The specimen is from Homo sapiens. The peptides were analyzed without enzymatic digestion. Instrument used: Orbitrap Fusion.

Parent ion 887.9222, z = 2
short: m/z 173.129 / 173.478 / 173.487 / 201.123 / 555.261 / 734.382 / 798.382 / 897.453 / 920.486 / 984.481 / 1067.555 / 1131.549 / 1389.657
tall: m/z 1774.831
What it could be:
1) SLGEEQFSVGSVNFM[+15.9949]K (prob. 0.90)
Mods: oxidation on M15
Calculated monoisotopic mass: 1773.8244 Da
Mass error: +3.1 ppm
Backbone bonds with an ion: 6 of 15
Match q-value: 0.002
Taxon: Homo sapiens
Order not fixed by the main ion series: S1-L2, G3-Q6, G10-V12, N13-K16
Peak identities:
555.261,y4
798.382,y7
897.453,y8
984.481,y9
1131.549,y10
201.123,b2
734.382,y7-CH4SO
920.486,y9-CH4SO
1067.555,y10-CH4SO
173.129,a2
1774.831,parent